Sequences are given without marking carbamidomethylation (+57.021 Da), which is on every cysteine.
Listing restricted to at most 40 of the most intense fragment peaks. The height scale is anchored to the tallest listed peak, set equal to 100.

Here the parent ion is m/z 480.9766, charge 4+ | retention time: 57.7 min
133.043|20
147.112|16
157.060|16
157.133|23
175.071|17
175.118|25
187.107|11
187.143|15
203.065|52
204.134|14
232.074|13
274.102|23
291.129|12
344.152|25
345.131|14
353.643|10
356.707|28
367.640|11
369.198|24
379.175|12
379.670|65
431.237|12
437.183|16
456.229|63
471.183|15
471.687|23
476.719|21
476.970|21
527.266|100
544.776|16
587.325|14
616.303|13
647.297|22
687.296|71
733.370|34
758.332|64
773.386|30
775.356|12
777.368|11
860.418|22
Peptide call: CGGHQGHVFNDGPRPTGK (0.90)
Modifications: only the fixed ones
Calculated mass: 1919.8809 Da
Precursor mass error: -1.9 ppm
Observed mass: 1919.877 Da
Order not fixed by the main ion series: C1-H7, F9-D11, G12-T16
Peak labels: y1 = 147.112, y2 = 204.134, y7 2+ = 356.707, y10 2+ = 544.776, b7 2+ = 367.640, y2-NH3 = 187.107, a1 = 133.043, p-NH3 4+ = 476.719, p-NH3 4+ iso1 = 476.970

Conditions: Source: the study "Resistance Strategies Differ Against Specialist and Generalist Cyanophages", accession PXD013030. Digestion was done with trypsin. Instrument: Q Exactive (fragmentation by HCD).